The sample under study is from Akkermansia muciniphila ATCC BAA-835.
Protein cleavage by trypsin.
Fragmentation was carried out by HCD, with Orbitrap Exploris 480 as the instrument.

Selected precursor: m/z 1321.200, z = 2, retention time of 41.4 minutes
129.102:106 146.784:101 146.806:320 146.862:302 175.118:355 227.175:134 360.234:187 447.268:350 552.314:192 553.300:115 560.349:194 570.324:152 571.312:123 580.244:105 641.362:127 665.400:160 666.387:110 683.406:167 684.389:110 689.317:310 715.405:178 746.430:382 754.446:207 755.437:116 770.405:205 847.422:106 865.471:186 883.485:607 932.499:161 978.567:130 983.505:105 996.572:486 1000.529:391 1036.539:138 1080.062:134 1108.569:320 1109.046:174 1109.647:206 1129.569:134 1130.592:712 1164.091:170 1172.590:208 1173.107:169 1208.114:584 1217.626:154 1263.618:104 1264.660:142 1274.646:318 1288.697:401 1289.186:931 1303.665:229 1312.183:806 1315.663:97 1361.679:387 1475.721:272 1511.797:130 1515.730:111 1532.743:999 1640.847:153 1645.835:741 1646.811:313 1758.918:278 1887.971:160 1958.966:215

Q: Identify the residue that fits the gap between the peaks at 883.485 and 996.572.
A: The interval measures 113.087 and matches leucine or isoleucine (L/I), residue mass 113.084.

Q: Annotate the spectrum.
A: 175.118 y(1); 227.175 b(2); 360.234 y(3); 447.268 y(4); 552.314 b(6)-H2O; 553.300 b(6)-NH3; 560.349 y(5); 570.324 b(6); 665.400 b(7)-H2O; 666.387 b(7)-NH3; 683.406 b(7); 746.430 y(6); 754.446 b(8); 865.471 b(9)-H2O; 883.485 b(9); 932.499 y(8); 978.567 b(10)-H2O; 996.572 b(10); 1036.539 y(20)++; 1080.062 y(21)++; 1108.569 y(22)++; 1109.647 b(11); 1130.592 y(10); 1164.091 y(23)-NH3++; 1172.590 y(23)++; 1208.114 y(24)++; 1217.626 y(11); 1264.660 y(25)++; 1274.646 y(12); 1312.183 precursor-H2O++; 1361.679 y(13); 1475.721 y(14); 1511.797 b(16); 1515.730 y(15)-NH3; 1532.743 y(15); 1645.835 y(16); 1758.918 y(17); 1887.971 y(18)

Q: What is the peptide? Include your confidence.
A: ILAQGSLAEILGNSGSPTGEWLSGKR
Reliability: 99%

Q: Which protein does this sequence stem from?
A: UvrABC system protein A (Amuc_1452, B2UL01), residues 464 to 489.

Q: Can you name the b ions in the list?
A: b2, b6, b7, b8, b9, b10, b11 and b16.

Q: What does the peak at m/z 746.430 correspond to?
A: The m/z 746.430 peak is y(6), meaning the last 6 residues (WLSGKR), charge 1+.

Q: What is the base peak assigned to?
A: m/z: 1532.743 | Ion: y(15) | Description: the last 15 residues (GNSGSPTGEWLSGKR), charge 1+